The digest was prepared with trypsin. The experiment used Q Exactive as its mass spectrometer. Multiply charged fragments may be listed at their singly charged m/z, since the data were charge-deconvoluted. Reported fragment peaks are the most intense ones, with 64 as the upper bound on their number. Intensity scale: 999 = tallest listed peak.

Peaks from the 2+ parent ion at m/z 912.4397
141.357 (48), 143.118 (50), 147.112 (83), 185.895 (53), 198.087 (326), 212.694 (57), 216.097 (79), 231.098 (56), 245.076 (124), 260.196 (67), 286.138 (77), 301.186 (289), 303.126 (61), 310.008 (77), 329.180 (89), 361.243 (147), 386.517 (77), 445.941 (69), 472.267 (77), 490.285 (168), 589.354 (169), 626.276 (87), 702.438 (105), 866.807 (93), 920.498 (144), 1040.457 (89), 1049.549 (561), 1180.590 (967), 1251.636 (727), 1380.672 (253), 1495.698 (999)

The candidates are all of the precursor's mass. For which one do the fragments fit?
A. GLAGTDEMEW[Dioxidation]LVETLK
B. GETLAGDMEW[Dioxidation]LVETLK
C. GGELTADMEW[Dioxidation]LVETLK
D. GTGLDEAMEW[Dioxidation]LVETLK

D
Per candidate, the matched b and y ions number 9 for A, 9 for B, 9 for C and 14 for D.

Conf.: good
Ion assignments:
- 147.112: y1
- 198.087: b3-H2O
- 216.097: b3
- 231.098: int ET
- 245.076: int DE
- 260.196: y2
- 286.138: int GLD
- 301.186: a4
- 329.180: b4
- 361.243: y3
- 490.285: y4
- 589.354: y5
- 626.276: b7-H2O
- 702.438: y6
- 920.498: y7
- 1049.549: y8
- 1180.590: y9
- 1251.636: y10
- 1380.672: y11
- 1495.698: y12